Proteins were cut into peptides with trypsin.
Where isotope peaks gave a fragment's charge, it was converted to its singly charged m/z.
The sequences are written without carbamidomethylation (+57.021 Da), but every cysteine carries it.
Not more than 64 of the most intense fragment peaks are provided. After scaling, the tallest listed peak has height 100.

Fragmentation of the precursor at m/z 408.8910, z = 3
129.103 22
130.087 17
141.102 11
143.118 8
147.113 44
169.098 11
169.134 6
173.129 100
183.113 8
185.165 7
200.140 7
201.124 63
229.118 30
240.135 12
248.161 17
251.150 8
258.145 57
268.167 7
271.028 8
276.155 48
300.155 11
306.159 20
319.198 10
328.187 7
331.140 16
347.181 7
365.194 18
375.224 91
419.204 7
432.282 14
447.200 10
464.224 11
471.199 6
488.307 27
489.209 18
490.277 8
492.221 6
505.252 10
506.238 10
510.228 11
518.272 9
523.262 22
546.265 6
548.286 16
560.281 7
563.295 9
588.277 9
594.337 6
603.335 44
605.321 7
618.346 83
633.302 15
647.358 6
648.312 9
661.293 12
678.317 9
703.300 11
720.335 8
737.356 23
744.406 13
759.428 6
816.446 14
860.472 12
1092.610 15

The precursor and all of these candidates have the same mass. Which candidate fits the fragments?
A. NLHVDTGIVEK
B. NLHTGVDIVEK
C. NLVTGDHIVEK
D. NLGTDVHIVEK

B, NLHTGVDIVEK. For the b and y ions, the match counts are 7 for A, 10 for B, 5 for C and 5 for D.

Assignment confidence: 99%
Peak labels: 129.10: y1-18, 130.09: y1-17, 147.11: y1, 200.14: a2, 258.15: y2-18, 276.16: y2, 328.19: internal VDI, 347.18: b3-18, 365.19: b3, 375.22: y3, 488.31: y4, 505.25: b5-18, 506.24: b5-17, 523.26: b5, 603.34: y5, 720.34: b7-17, 737.36: b7, 759.43: y7, 860.47: y8, 1092.61: y10-18